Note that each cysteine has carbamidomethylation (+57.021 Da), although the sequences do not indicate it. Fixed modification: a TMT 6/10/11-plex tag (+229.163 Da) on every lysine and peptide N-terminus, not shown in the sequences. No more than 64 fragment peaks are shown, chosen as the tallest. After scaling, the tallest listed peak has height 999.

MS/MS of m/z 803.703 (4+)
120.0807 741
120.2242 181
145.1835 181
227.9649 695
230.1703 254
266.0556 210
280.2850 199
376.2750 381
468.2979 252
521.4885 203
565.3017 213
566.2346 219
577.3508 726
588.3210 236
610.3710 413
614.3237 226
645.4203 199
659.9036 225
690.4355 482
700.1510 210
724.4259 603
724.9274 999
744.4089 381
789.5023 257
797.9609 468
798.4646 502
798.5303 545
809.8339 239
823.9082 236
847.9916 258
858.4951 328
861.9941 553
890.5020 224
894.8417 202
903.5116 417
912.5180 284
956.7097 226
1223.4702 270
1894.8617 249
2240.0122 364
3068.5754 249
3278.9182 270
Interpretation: TIAAVLHLGNVEFQTIEDELVISNK
Estimated confidence: near certain
Theoretical neutral mass: 3210.7906 Da; Share of listed intensity explained: 56%; Cleavages seen: 12 of 24; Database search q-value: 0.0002; Source protein: Unconventional myosin ID (Myo31DF, Q23978); Measured neutral mass: 3210.783 Da; Order taken from the database: T1-L6, L8-N10, I16-L20, S23-N24
Fragment assignments: 376.2750 y1; 577.3508 y3; 690.4355 y4; 789.5023 y5; 798.5303 b6; 468.2979 b7++; 610.3710 b10++; 659.9036 b11++; 724.4259 b12++; 797.9609 b13++; 861.9941 b14++; 912.5180 b15++; 903.5116 b15-H2O++; 120.0807 imm F; 230.1703 whole tag; 724.9274 b12++ isotope; 798.4646 b13++ isotope

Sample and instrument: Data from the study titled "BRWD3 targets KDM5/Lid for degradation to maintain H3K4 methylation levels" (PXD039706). The specimen is from Drosophila melanogaster. Conditions of this sample: material: embryos; time: 18-24 h after egg laying; extract: anti-HA immunoprecipitation; mixed conditions: BRWD3-HA IP and Oregon-R control IP, 3 replicates each. The protease here was trypsin. Run on Orbitrap Fusion, fragmented with HCD.